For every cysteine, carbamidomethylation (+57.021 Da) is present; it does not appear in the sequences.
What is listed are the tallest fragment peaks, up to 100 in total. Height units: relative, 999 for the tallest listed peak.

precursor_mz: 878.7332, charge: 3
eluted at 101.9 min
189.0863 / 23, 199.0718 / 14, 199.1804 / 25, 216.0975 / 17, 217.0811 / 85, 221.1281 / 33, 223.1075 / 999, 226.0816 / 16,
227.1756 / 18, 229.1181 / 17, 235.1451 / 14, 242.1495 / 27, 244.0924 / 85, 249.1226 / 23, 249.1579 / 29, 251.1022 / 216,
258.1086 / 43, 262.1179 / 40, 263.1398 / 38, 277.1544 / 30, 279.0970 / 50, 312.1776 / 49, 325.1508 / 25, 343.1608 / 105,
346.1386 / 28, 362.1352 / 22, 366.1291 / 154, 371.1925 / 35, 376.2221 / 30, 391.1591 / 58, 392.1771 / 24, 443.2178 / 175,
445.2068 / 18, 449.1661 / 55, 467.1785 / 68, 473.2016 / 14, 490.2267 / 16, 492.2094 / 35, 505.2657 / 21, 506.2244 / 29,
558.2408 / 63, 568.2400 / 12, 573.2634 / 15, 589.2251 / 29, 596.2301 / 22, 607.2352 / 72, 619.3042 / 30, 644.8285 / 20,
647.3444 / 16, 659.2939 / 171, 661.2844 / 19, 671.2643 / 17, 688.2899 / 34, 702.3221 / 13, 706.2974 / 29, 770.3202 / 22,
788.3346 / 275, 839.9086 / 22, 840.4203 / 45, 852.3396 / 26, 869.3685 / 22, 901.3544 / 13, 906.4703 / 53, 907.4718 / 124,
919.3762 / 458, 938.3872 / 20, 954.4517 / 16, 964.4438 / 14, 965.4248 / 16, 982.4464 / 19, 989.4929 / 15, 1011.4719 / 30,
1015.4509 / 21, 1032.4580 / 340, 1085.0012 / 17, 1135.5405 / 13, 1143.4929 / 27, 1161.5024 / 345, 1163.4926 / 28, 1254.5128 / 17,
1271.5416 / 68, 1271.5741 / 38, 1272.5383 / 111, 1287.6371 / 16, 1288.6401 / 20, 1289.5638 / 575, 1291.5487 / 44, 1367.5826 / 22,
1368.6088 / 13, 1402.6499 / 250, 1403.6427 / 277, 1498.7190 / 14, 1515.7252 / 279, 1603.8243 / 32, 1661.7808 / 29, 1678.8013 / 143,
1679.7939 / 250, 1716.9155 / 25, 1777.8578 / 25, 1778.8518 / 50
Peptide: SYDTFNEVYLIQELMETDMHR
Confidence: 99%
Lower-ranked matches: none close
Mods: none
Molecular formula: C115H172N28O39S2
Error: -0.0 ppm
Share of listed intensity explained: 85%
Backbone bonds with an ion: 16 of 20
Observed mass: 2633.178 Da
Matched peaks:
312.1776: y2
443.2178: y3
558.2408: y4
659.2939: y5
788.3346: y6
919.3762: y7
1032.4580: y8
1161.5024: y9
1289.5638: y10
1402.6499: y11
1515.7252: y12
1678.8013: y13
1777.8578: y14
251.1022: b2
366.1291: b3
467.1785: b4
770.3202: y6-H2O
1143.4929: y9-H2O
1271.5416: y10-H2O
1272.5383: y10-NH3
449.1661: b4-H2O
596.2301: b5-H2O
938.3872: b8-H2O
223.1075: a2
189.0863: int DT-CO
199.0718: int DT-H2O
199.1804: int LI-CO
216.0975: int NE-CO
217.0811: int DT
221.1281: int TF-CO
226.0816: int NE-H2O
227.1756: int LI
229.1181: int EV
235.1451: int VY-CO
242.1495: int IQ
244.0924: int NE
249.1226: int TF
249.1579: int YL-CO
258.1086: int QE
262.1179: int FN
263.1398: int VY
277.1544: int YL
279.0970: int YD
325.1508: int NEV-H2O
343.1608: int NEV
362.1352: int MET
371.1925: int IQE
376.2221: int VYL
391.1591: int FNE
490.2267: int FNEV
492.2094: int TFNE
505.2657: int EVYL
506.2244: int NEVY
1403.6427: y11 isotope
1679.7939: y13 isotope
1778.8518: y14 isotope

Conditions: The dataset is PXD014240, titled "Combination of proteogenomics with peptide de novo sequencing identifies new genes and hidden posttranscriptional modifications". In terms of species, the sample is from Sordaria macrospora. Experimental condition: strain: R19027 (wild type); genotype: wild type; genome: PRJNA391581; material: mycelium; time: 7 days; medium: BMM liquid medium; method: trypsin digestion, pH 8. Digestion enzyme: trypsin.